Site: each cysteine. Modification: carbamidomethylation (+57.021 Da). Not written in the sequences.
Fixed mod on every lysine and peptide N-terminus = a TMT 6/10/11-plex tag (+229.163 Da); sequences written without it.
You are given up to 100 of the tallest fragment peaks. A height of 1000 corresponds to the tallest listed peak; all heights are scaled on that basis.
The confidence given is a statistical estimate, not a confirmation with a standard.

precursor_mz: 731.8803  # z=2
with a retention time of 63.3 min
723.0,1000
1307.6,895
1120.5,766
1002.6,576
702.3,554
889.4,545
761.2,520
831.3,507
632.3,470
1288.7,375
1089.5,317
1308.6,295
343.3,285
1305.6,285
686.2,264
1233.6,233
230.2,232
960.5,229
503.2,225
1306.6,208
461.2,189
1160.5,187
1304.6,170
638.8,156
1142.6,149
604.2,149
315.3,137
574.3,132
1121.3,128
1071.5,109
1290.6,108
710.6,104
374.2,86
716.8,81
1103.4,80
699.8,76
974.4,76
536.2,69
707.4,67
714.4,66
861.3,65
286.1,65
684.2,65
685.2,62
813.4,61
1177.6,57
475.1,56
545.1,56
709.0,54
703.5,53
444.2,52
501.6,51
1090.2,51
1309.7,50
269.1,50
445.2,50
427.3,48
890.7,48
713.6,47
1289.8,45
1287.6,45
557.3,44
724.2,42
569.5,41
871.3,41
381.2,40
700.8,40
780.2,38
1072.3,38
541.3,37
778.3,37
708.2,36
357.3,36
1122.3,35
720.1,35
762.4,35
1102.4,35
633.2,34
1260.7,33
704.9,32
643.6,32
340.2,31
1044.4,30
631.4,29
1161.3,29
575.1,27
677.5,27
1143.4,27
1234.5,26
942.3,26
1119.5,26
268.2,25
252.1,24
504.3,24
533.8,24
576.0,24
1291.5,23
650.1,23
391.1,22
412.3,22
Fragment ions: 286.1: y2-NH3 | 315.3: a1 | 343.3: b1 | 374.2: y3 | 444.2: y4-NH3 | 461.2: y4 | 503.2: b2 | 504.3: b2 isotope | 557.3: y5-NH3 | 574.3: y5 | 575.1: y5 isotope | 604.2: a3 | 632.3: b3 | 633.2: b3 isotope | 702.3: y6 | 703.5: y6 isotope | 723.0: precursor-H2O++ | 761.2: b4 | 762.4: b4 isotope | 813.4: y7-H2O | 831.3: y7 | 889.4: b5 | 960.5: y8 | 1002.6: b6 | 1071.5: b7-H2O | 1072.3: b7-H2O isotope | 1089.5: b7 | 1102.4: y9-H2O | 1103.4: y9-NH3 | 1120.5: y9 | 1121.3: y9 isotope | 1142.6: b8-H2O | 1160.5: b8 | 1161.3: b8 isotope | 1288.7: b9 | 1289.8: b9 isotope
ID: LCEEQLSAQR
Estimated probability: 0.99
PTMs: only the fixed ones; Intensity explained: 61%; Bond coverage: 9 of 9; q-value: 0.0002; Protein's organism: Paratrimastix pyriformis; Observed mass: 1461.746 Da; Order not shown by the fragments: none

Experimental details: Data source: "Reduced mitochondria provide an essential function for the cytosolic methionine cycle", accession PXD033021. Sample organism: Paratrimastix pyriformis. Conditions of this sample: material: cells; tmt channels: differential centrifugation subcellular fractions (LOPIT). Peptides were generated by digestion with trypsin. Instrument = Orbitrap Fusion; fragmentation = CID. Fragment masses are of low resolution, good to about 0.5 m/z.